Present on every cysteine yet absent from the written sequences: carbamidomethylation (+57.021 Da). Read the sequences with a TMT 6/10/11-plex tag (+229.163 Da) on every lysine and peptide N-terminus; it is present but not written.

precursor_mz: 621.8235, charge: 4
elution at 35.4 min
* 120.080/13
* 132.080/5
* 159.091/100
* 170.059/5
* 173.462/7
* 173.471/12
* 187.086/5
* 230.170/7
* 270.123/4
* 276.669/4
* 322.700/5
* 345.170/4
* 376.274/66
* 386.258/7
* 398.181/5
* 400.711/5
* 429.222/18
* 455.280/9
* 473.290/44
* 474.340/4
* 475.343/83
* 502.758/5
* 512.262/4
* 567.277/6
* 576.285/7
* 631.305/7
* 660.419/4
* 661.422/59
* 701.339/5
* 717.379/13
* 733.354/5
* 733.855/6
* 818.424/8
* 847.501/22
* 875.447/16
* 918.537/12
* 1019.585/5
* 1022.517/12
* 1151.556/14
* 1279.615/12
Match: GVSPM[Oxidation]TGFEQWTAWWVK (prob. 0.99)
Calculated monoisotopic mass: 2483.2713 Da | Precursor error: -2.6 ppm | Share of listed intensity explained: 80% | Source protein: Uncharacterized protein (CTHT_0064040, G0SEK2) | Protein positions: 170-186 | Neutral mass: 2483.265 Da | Stretches of unproven order: G1-V2, P4-M5
Labelled peaks: imm(F) at 120.080 | imm(W) at 159.091 | whole tag at 230.170 | y3-NH3++ at 322.700 | y1 at 376.274 | b2 at 386.258 | b3-H2O at 455.280 | b3 at 473.290 | y2 at 475.343 | y3 at 661.422 | b5 at 717.379 | b6 at 818.424 | y4 at 847.501 | b7 at 875.447 | y5 at 918.537 | y6 at 1019.585 | b8 at 1022.517 | b9 at 1151.556 | b10 at 1279.615

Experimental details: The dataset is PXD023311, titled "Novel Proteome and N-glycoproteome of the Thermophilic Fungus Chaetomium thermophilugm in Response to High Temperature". The sample comes from Thermochaetoides thermophila. Conditions of this sample: strain: CGMCC 3.17990; material: mycelium; medium: CCM medium; time: 3 days growth; temperature: 30, 50 and 55 °C mixed in one TMT set; fraction: 7. The sample was digested using trypsin. Note that the data were acquired on Q Exactive Plus with HCD fragmentation.